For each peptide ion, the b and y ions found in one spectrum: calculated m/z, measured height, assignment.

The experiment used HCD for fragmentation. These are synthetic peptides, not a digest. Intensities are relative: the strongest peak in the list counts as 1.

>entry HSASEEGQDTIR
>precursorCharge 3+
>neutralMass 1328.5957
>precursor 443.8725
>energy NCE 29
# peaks
175.119(0.25) (y1)
225.098(0.25) (b2)
288.203(0.18) (y2)
296.135(0.17) (b3)
321.130(0.09) (b6^2)
349.641(0.03) (b7^2)
383.167(0.28) (b4)
389.251(0.39) (y3)
504.278(1.00) (y4)
512.210(0.67) (b5)
632.336(0.21) (y5)
641.253(0.26) (b6)
689.358(0.44) (y6)
698.274(0.05) (b7)
818.400(0.03) (y7)

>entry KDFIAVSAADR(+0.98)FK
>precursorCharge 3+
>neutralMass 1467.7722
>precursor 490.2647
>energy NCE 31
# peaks
147.113(0.08) (y1)
244.129(0.15) (b2)
288.163(0.03) (b5^2)
294.181(0.31) (y2)
319.169(0.03) (y5^2)
354.687(0.02) (y6^2)
381.213(0.05) (b7^2)
391.198(0.07) (b3)
398.203(0.01) (y7^2)
451.266(0.09) (y3)
504.282(0.28) (b4)
566.293(0.28) (y4)
575.319(1.00) (b5)
637.330(0.57) (y5)
674.387(0.30) (b6)
708.367(0.23) (y6)
761.419(0.10) (b7)
795.400(0.43) (y7)
832.456(0.04) (b8)
894.468(0.01) (y8)

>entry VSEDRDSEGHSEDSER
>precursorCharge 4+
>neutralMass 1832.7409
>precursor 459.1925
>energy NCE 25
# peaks
187.108(0.02) (b2)
458.691(0.02) (y8^2)
459.694(0.03) (b8^2)
506.873(0.04) (y13^3)
549.887(0.22) (y14^3)
566.729(0.01) (y10^2)
578.898(1.00) (y15^3)
722.295(0.03) (y6)

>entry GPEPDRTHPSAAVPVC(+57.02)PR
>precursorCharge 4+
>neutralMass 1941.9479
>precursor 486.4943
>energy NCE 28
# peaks
155.081(0.02) (b2)
175.119(0.04) (y1)
216.605(0.01) (y3^2)
272.172(0.09) (y2)
284.124(0.02) (b3)
314.665(0.42) (y5^2)
432.202(0.34) (y3)
445.709(0.03) (b8^2)
494.236(0.01) (b9^2)
531.271(0.18) (y4)
537.752(0.06) (b10^2)
573.270(0.25) (b11^2)
608.789(1.00) (b12^2)
628.324(0.50) (y5)
629.316(0.15) (y17^3)
658.323(0.44) (b13^2)
706.849(0.01) (b14^2)
756.384(0.01) (b15^2)
890.411(0.12) (b8)

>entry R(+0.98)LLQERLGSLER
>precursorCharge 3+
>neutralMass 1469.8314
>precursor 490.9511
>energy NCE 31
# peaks
175.119(0.51) (y1)
304.162(0.02) (y2)
399.235(0.12) (b6^2)
415.746(0.18) (y7^2)
417.246(0.04) (y3)
480.267(1.00) (y8^2)
504.278(0.06) (y4)
512.319(0.50) (b4)
527.804(0.05) (b9^2)
544.296(0.19) (y9^2)
561.299(0.23) (y5)
584.346(0.16) (b10^2)
600.838(0.38) (y10^2)
641.362(0.13) (b5)
648.867(0.64) (b11^2)
657.380(0.11) (y11^2)
674.383(0.17) (y6)

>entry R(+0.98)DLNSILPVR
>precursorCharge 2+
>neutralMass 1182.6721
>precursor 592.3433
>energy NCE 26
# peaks
175.119(0.09) (y1)
273.119(0.08) (b2)
274.187(0.02) (y2)
371.240(1.00) (y3)
386.203(0.07) (b3)
456.287(0.06) (y8^2)
484.324(0.67) (y4)
500.246(0.03) (b4)
587.278(0.02) (b5)
597.408(0.31) (y5)
684.440(0.46) (y6)
700.362(0.02) (b6)
798.483(0.42) (y7)
813.446(0.02) (b7)
911.567(0.16) (y8)
1009.568(0.02) (b9)
1026.594(0.10) (y9)

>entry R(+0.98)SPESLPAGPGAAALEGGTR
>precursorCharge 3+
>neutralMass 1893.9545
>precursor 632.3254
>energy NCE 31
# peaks
175.119(0.05) (y1)
245.124(0.04) (b2)
276.167(0.01) (y2)
333.188(0.01) (y3)
390.210(0.17) (y4)
423.227(0.01) (y9^2)
448.727(0.03) (b9^2)
471.220(0.02) (b4)
497.254(0.01) (b10^2)
500.265(0.21) (y11^2)
519.252(0.16) (y5)
525.764(0.06) (b11^2)
528.775(0.07) (y12^2)
561.283(0.04) (b12^2)
612.820(0.12) (y14^2)
632.336(1.00) (y6)
671.336(0.10) (b6)
703.373(0.28) (y7)
774.410(0.28) (y8)
825.926(0.01) (y18^2)
839.426(0.04) (b8)
845.448(0.09) (y9)
896.447(0.05) (b9)
902.469(0.12) (y10)
999.522(0.12) (y11)
1050.521(0.01) (b11)
1056.543(0.06) (y12)
1127.580(0.03) (y13)
1224.633(0.02) (y14)

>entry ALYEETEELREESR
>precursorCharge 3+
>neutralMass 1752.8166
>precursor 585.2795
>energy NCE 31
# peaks
175.119(0.01) (y1)
185.128(0.12) (b2)
262.151(0.10) (y2)
348.192(0.02) (b3)
391.194(0.01) (y3)
395.214(0.04) (y6^2)
459.736(0.03) (y7^2)
524.257(0.04) (y8^2)
574.781(0.14) (y9^2)
639.302(0.35) (y10^2)
703.823(0.50) (y11^2)
785.355(1.00) (y12^2)
841.897(0.03) (y13^2)

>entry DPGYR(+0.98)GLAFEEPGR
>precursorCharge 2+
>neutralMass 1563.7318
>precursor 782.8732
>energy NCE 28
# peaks
175.119(0.02) (y1)
213.087(0.10) (b2)
270.108(0.28) (b3)
329.193(0.33) (y3)
433.172(0.20) (b4)
458.236(0.12) (y4)
587.278(0.14) (y5)
590.257(0.05) (b5)
647.278(0.03) (b6)
648.323(0.01) (y11^2)
725.360(0.11) (y13^2)
734.347(0.30) (y6)
760.362(0.05) (b7)
805.384(0.42) (y7)
831.400(0.03) (b8)
918.468(0.12) (y8)
975.489(1.00) (y9)
978.468(0.01) (b9)
1132.575(0.19) (y10)
1236.553(0.01) (b11)
1295.638(0.02) (y11)
1352.659(0.04) (y12)

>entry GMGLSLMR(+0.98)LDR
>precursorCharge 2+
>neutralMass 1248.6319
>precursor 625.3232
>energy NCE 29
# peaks
175.119(0.13) (y1)
189.069(0.22) (b2)
246.091(0.50) (b3)
290.146(0.11) (y2)
346.181(0.01) (y5^2)
359.175(0.08) (b4)
402.723(0.01) (y6^2)
403.230(0.16) (y3)
446.207(0.04) (b5)
531.292(0.06) (y9^2)
560.315(0.18) (y4)
691.356(0.43) (y5)
804.440(0.30) (y6)
891.472(1.00) (y7)
1004.556(0.07) (y8)
1061.577(0.33) (y9)

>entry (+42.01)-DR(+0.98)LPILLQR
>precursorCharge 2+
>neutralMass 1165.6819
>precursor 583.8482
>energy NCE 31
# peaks
175.119(0.04) (y1)
315.130(0.25) (b2)
370.245(0.11) (y6^2)
416.262(0.03) (y3)
428.214(0.02) (b3)
529.346(0.07) (y4)
739.482(1.00) (y6)
852.567(0.09) (y7)

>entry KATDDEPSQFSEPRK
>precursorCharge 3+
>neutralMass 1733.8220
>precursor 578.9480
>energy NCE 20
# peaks
200.139(0.05) (b2)
200.637(0.05) (y3^2)
308.674(0.09) (y5^2)
379.172(0.03) (b7^2)
382.208(0.17) (y6^2)
400.267(0.27) (y3)
416.214(0.11) (b4)
422.688(0.13) (b8^2)
446.238(0.14) (y7^2)
486.717(0.14) (b9^2)
529.309(0.04) (y4)
531.241(0.14) (b5)
538.280(0.39) (y9^2)
560.251(0.13) (b10^2)
602.801(0.20) (y10^2)
603.767(0.04) (b11^2)
616.341(0.59) (y5)
660.284(0.57) (b6)
668.289(0.04) (b12^2)
717.828(0.09) (y12^2)
763.410(0.45) (y6)
768.352(0.64) (y13^2)
794.866(0.13) (b14^2)
803.871(1.00) (y14^2)
844.368(0.13) (b8)
972.427(0.27) (b9)
978.500(0.03) (y8)

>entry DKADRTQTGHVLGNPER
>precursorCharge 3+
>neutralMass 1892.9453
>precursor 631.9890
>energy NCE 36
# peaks
175.119(0.21) (y1)
244.129(0.04) (b2)
315.166(0.02) (b3)
401.214(0.10) (y3)
430.193(0.01) (b4)
461.249(0.08) (y8^2)
487.239(0.04) (b9^2)
515.257(0.04) (y4)
540.283(0.01) (y10^2)
555.768(0.60) (b10^2)
572.279(0.54) (y5)
605.302(0.23) (b11^2)
661.844(0.06) (b12^2)
685.363(1.00) (y6)
690.355(0.01) (b13^2)
732.887(0.11) (y13^2)
747.376(0.07) (b14^2)
784.431(0.50) (y7)
790.400(0.07) (y14^2)
815.401(0.02) (b7)
825.919(0.30) (y15^2)
916.448(0.01) (b8)
921.490(0.04) (y8)
973.470(0.25) (b9)
978.512(0.04) (y9)
1110.529(0.05) (b10)